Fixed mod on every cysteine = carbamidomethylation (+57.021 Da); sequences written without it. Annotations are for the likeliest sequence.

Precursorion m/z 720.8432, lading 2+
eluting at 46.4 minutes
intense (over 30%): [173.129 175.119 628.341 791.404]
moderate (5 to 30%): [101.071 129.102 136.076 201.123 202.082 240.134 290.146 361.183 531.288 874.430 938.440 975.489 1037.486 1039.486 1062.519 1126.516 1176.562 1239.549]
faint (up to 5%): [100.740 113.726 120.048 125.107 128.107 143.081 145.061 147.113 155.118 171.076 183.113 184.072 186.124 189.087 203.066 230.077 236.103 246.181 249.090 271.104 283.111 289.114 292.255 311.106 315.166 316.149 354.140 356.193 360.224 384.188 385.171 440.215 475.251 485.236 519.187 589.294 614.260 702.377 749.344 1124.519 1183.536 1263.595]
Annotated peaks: 175.119 is y1+, 290.146 is y2+, 361.183 is y3+, 531.288 is y5+, 628.341 is y6+, 791.404 is y7+, 938.440 is y8+, 1039.486 is y9+, 1126.516 is y10+, 1183.536 is y11+, 201.123 is b2+, 315.166 is b4+, 975.489 is y9-CH4SO+, 1062.519 is y10-CH4SO+, 1176.562 is y12-CH4SO+, 1263.595 is y13-CH4SO+, 183.113 is b2-H2O+, 240.134 is b3-H2O+, 384.188 is b5-H2O+, 485.236 is b6-H2O+, 749.344 is b8-CH4SO+, 173.129 is a2+, 145.061 is SG internal, 171.076 is ST-H2O internal, 184.072 is SGG-H2O internal, 189.087 is ST internal, 202.082 is SGG internal, 249.090 is TM(+15.99) internal, 283.111 is M(+15.99)Y-CO internal, 289.114 is SGGS internal, 311.106 is M(+15.99)Y internal, 136.076 is imm. Y
Best hit: LSGGSTM(+15.99)YPGIADR 99%
Molecular formula: C60H97N17O22S
Cleavages seen: 11 of 13
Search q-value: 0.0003
Precursor neutral mass: 1439.672 Da
Termini: one end was not made by the enzyme
Residues the ladder does not order: L1-S2, G10-I11

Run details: Protease used: trypsin. Instrument for these spectra: Q Exactive.